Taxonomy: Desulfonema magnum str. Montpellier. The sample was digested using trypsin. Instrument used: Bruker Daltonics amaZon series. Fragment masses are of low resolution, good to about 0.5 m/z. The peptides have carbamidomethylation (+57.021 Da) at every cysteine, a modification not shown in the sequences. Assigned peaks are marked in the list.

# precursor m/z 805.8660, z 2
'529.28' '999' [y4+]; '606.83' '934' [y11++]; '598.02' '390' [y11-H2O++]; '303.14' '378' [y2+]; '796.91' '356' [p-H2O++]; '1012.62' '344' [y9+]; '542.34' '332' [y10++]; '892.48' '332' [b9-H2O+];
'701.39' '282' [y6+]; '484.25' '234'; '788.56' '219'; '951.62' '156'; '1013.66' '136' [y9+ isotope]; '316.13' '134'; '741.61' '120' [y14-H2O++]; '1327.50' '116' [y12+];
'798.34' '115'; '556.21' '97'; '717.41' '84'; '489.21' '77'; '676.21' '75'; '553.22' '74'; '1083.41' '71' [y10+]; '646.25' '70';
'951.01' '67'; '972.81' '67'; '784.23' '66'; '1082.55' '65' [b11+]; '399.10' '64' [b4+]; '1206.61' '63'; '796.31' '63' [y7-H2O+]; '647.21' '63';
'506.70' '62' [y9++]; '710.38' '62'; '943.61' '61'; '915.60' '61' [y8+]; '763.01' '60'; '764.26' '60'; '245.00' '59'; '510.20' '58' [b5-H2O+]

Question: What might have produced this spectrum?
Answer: [Gln->pyro-Glu]-QTADEAPTLGDPEKR
Estimated probability: 99%

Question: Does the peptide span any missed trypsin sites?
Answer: 1, C-terminal to K14.

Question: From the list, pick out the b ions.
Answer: b4 and b11.

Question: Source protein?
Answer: Acetyl-CoA decarbonylase/synthase complex, subunit delta (cdhD, A0A975BGJ1), residues 260 to 274.